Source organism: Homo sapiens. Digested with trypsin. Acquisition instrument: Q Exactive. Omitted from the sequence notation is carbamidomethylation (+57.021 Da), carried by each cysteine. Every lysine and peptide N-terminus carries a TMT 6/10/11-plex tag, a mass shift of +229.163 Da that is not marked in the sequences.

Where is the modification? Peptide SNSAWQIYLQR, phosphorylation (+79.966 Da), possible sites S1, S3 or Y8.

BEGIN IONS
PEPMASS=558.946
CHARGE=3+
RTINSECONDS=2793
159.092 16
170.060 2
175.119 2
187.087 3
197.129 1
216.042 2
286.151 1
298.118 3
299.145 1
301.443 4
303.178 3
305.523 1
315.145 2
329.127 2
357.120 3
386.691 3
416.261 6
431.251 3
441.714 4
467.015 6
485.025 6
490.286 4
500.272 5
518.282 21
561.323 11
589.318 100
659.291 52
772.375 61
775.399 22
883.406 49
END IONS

Modification at Y8 explains b4+ at 589.318, y4+ at 659.291 and y5+ at 772.375; modification at S3 does not. Looking at b4+ at 589.318, y4+ at 659.291 and y5+ at 772.375, the match is with Y8, not with S1. Modification site Y8, peptide SNSAWQIY(ph)LQR.

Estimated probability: 99%
Fragment assignments:
175.119	y1+
303.178	y2+
416.261	y3+
659.291	y4+
772.375	y5+
386.691	y5++
431.251	b2+
518.282	b3+
589.318	b4+
775.399	b5+
286.151	y2-NH3+
883.406	y6-NH3+
500.272	b3-H2O+
490.286	a3+
561.323	a4+
315.145	int(WQ)
329.127	int(IY(ph)-CO)
357.120	int(IY(ph))
159.092	immonium W
216.042	immonium Y(ph)